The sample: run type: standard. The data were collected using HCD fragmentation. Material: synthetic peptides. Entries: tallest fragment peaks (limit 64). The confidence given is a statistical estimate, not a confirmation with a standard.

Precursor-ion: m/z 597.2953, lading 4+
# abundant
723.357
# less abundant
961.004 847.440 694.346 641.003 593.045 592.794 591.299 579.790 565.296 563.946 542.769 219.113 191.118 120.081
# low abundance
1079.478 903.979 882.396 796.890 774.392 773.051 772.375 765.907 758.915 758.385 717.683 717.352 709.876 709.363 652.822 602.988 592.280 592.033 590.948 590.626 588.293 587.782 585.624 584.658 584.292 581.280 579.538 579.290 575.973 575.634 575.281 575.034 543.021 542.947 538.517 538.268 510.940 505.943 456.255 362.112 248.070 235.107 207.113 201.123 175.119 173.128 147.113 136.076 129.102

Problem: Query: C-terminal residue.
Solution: It is arginine (R).

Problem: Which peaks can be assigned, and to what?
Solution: 175.119: y1 +R, 584.292: y9++, 652.822: y10++ +H, 709.363: y11++ +I, 765.907: y12++ +L, 510.940: y12+++, 847.440: y13++ +Y, 565.296: y13+++, 903.979: y14++ +I, 602.988: y14+++, 961.004: y15++ +N, 641.003: y15+++, 694.346: y16+++ +C(+57.02), 723.357: y17+++ +S, 542.769: y17++++, 772.375: y18+++ +F, 579.538: y18++++, 219.113: b2 +AF, 581.280: y5-H2O, 575.281: y9-H2O++, 191.118: a2, 592.794: parent-H2O++++, 593.045: parent-NH3++++, 207.113: internal-FS-CO, 235.107: internal-FS, 248.070: internal-SC(+57.02), 362.112: internal-SC(+57.02)N, 120.081: Imm-F, 136.076: Imm-Y, 543.021: y17++++ isotope, 579.790: y18++++ isotope

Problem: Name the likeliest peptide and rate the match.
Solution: AFSC(+57.02)NIYLIHHQRFHTGER (0.99)